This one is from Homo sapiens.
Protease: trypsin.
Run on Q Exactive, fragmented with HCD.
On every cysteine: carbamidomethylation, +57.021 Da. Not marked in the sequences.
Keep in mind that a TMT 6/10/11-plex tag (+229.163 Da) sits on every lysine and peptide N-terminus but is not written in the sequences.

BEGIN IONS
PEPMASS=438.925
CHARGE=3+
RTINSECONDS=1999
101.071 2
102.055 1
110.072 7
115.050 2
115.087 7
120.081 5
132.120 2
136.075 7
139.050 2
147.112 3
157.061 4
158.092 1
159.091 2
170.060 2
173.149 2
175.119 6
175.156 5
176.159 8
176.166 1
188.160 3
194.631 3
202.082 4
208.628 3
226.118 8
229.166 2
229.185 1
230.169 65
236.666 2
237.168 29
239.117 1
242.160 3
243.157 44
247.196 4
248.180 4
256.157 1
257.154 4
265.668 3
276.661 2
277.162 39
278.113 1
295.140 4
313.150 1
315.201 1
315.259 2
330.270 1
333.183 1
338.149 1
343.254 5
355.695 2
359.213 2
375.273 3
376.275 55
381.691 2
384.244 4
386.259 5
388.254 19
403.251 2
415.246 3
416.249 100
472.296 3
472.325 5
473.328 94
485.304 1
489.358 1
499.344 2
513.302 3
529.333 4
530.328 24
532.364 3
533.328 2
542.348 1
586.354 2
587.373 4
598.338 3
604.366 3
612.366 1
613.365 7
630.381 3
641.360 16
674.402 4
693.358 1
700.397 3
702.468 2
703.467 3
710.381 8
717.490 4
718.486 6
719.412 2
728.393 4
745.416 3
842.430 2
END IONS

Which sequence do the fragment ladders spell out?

The precursor ion (m/z 438.925, charge 3+) has a neutral mass of 1313.753 Da.

y series | from C-terminus | start H2O + H+ (19.018):
y1 376.275: +357.257 = K(+229.16)
y2 473.328: +97.053 = P
y3 587.373: +114.045 = N
y4 674.402: +87.029 = S
Spacing between the final y ion and MH+: 640.36 = a stretch of undetermined residues

b ions: N-terminus first, starting mass one proton (1.007):
b1 416.249: +415.242 = W with the terminal +229.16
b2 513.302: +97.053 = P
b3 641.360: +128.058 = Q
b4 728.393: +87.033 = S
b5 842.430: +114.037 = N
(MH+ - H2O) less the final b ion: 454.32 = a gap (could be K(+229.16) + P, in either order)

Matched peptide: WPQSNPK. Calculated mass: 1313.750 Da.

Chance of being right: 0.99
Assigned peaks: 101.071 [imm Q], 159.091 [imm W], 202.082 [int SN], 226.118 [int PQ], 230.169 [intact tag], 237.168 [y2²⁺], 295.140 [int PQS-H2O], 313.150 [int PQS], 376.275 [y1], 388.254 [a1], 416.249 [b1], 473.328 [y2], 485.304 [a2], 513.302 [b2], 587.373 [y3], 613.365 [a3], 641.360 [b3], 674.402 [y4], 700.397 [a4], 710.381 [b4-H2O], 728.393 [b4], 842.430 [b5]